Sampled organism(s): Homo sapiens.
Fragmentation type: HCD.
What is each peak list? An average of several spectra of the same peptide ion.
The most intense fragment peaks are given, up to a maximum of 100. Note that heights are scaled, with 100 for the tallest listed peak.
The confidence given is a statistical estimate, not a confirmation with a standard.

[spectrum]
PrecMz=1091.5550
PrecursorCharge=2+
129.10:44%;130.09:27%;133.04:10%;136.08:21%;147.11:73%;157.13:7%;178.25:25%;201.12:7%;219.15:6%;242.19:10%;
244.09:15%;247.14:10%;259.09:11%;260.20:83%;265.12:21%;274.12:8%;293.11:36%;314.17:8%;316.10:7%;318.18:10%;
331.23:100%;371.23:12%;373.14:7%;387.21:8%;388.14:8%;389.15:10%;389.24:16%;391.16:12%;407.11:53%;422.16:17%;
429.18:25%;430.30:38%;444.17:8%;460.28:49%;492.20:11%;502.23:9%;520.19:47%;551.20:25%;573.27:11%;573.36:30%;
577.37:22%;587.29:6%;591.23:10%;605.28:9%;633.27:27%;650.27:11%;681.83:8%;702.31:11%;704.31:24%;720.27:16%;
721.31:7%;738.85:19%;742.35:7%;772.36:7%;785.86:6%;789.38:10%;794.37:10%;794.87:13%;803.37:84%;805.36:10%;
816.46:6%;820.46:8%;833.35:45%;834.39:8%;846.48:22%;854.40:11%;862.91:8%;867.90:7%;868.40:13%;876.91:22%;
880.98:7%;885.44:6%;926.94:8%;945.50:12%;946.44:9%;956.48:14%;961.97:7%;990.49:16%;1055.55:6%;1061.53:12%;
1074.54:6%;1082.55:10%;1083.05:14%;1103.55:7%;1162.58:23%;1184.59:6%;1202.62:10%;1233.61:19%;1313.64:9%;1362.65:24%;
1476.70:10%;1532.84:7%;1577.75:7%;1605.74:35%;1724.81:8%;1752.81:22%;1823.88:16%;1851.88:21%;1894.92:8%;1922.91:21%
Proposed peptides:
- YEEEVALRATAENEFVALK (high, 99%)
Calculated monoisotopic mass: 2181.0954 Da
Intensity explained: 63%
Order taken from the database: Y1-E2
Peak annotations:
331.23: y3
803.37: b14++
260.20: y2
147.11: y1
129.10: y1-H2O
430.30: y4
293.11: b2
1605.74: b14
130.09: y1-NH3
551.20: b4
1362.65: b12
1162.58: b10
1752.81: b15
876.91: b15++
577.37: y5
1851.88: b16
265.12: a2
1922.91: b17
136.08: imm Y
738.85: b13++
1233.61: b11
422.16: b3
1823.88: a16
990.49: b8
244.09: EN internal
1083.05: precursor-NH3++
794.87: b14-NH3++
868.40: b15-NH3++
391.16: NEF internal
945.50: y17++
1061.53: b9
650.27: b5
259.09: EE internal
573.27: b10-NH3++
242.19: y2-H2O
1476.70: b13
794.37: b14-H2O++
247.14: FV internal
1082.55: precursor-H2O++
318.18: FVA internal
444.17: AENE internal
681.83: b12++
1894.92: a17
1724.81: a15
834.39: b7
820.46: y7
388.14: EEE internal
721.31: b6
880.98: y16++
961.97: b17++
373.14: ENE internal
1532.84: y14
867.90: b15-H2O++
1577.75: a14
219.15: FV-CO internal
816.46: y15++